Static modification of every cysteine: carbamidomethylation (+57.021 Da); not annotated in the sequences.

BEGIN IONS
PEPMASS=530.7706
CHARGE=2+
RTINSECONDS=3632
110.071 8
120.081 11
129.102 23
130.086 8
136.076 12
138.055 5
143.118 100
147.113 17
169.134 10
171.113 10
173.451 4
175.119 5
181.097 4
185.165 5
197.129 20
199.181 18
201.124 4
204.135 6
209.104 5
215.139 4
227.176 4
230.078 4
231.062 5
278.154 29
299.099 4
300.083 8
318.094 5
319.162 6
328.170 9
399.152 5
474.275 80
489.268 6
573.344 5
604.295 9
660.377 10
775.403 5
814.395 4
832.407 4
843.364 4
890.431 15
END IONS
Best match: GIN(+0.98)DSVPVMK
Estimated confidence: confident
Mods: deamidation on N3
Chemical formula: C45H77N11O16S
Calculated mass: 1059.5270 Da
Explained intensity: 72%
Bonds covered: 7 of 9
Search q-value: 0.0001
Precursor neutral mass: 1059.527 Da
Order taken from the database: G1-I2, P7-V8
Fragment ions:
y1-H2O: 129.102
y1-NH3: 130.086
a2: 143.118
y1: 147.113
internal VP-CO: 169.134
b2: 171.113
internal VP: 197.129
internal N(+0.98)D: 231.062
y2: 278.154
internal N(+0.98)DS-H2O: 300.083
internal N(+0.98)DS: 318.094
internal PVM: 328.170
y4: 474.275
y5: 573.344
y6: 660.377
y7: 775.403
y8: 890.431

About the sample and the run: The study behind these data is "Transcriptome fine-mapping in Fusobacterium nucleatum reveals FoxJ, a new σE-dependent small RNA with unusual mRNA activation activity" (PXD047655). Sampled organism(s): Fusobacterium nucleatum subsp. nucleatum ATCC 23726. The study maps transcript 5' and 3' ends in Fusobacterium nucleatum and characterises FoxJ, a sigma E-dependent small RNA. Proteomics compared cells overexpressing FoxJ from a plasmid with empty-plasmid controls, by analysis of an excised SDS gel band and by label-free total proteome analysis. The sample: strain: ATCC 23726; material: cells; genome: NZ_CP028109.1. Peptides were generated by digestion with trypsin. Instrument used: Orbitrap Fusion. Fragmentation used: HCD.